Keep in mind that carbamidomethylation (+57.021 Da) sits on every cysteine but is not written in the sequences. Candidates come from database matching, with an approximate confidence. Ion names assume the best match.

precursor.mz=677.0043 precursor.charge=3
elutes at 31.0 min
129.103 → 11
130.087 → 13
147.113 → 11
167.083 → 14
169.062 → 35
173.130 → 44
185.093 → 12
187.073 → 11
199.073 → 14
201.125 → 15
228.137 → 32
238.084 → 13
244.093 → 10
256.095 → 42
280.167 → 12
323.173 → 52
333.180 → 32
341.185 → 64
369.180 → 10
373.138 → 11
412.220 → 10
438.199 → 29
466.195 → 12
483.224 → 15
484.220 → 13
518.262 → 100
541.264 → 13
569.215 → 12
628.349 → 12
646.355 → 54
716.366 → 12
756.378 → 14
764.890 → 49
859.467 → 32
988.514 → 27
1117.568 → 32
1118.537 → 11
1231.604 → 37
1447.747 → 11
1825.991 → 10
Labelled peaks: {"y1-H2O": 129.103, "y1-NH3": 130.087, "y1": 147.113, "PS-H2O internal": 167.083, "b2-H2O": 169.062, "SL-CO internal": 173.130, "PS internal": 185.093, "b2": 187.073, "SL internal": 201.125, "LN internal": 228.137, "NE internal": 244.093, "b3-H2O": 256.095, "y3": 333.180, "b4-H2O": 369.180, "NEE internal": 373.138, "SLNP internal": 412.220, "b5-H2O": 483.224, "y5": 518.262, "PSLNE internal": 541.264, "y6-H2O": 628.349, "y6": 646.355, "y13 2+": 716.366, "b14 2+": 756.378, "y14 2+": 764.890, "y8": 859.467, "y9": 988.514, "y10": 1117.568, "y11": 1231.604}
Likeliest peptide: EGSLNPSLNEENVKGQGEK
Estimated probability: 0.99
Formula: C83H137N25O34; Theoretical neutral mass: 2027.9760 Da; Precursor mass error: +7.4 ppm; Bonds covered: 11 of 18; Protein match: Coiled-coil domain-containing protein 180 (CCDC180, Q9P1Z9); Protein's organism: Homo sapiens; Measured neutral mass: 2027.991 Da

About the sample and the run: The sample under study is from Homo sapiens. The protein sample was treated with trypsin for digestion. Fragmented using HCD.